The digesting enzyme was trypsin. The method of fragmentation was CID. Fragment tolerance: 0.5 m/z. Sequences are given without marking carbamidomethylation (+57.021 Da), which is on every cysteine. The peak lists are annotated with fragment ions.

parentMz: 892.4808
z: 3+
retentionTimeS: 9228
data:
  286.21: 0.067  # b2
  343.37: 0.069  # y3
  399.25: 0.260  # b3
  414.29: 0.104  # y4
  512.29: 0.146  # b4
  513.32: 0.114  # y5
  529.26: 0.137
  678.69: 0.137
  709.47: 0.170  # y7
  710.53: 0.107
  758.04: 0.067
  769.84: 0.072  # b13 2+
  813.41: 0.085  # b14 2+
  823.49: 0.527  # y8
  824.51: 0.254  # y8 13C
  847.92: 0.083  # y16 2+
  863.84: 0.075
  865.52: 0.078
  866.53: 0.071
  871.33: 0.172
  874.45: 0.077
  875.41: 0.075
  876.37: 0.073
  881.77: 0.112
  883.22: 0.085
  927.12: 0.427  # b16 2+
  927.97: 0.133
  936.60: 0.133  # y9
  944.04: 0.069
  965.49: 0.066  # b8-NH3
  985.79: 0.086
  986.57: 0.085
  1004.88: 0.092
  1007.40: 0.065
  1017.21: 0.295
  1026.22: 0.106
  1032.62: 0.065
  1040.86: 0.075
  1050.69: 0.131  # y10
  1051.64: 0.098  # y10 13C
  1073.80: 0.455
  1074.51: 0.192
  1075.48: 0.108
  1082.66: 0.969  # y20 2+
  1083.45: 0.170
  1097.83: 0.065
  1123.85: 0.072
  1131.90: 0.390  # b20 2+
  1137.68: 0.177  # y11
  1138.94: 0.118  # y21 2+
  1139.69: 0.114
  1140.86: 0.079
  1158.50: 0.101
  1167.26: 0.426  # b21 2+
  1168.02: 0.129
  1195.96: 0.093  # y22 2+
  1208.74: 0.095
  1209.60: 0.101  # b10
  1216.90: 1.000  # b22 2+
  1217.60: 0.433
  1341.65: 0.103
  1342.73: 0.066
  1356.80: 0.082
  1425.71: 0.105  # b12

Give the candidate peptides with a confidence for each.
* VWLLPEEDNLSELSNLNPVVAVPK, very strong

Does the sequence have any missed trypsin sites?
None.

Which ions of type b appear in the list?
b2, b3, b4, b10, b12, b13, b14, b16, b20, b21 and b22.

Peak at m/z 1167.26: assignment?
Peak m/z 1167.26 -> b21 2+: the first 21 residues (VWLLPEEDNLSELSNLNPVVA), charge 2+.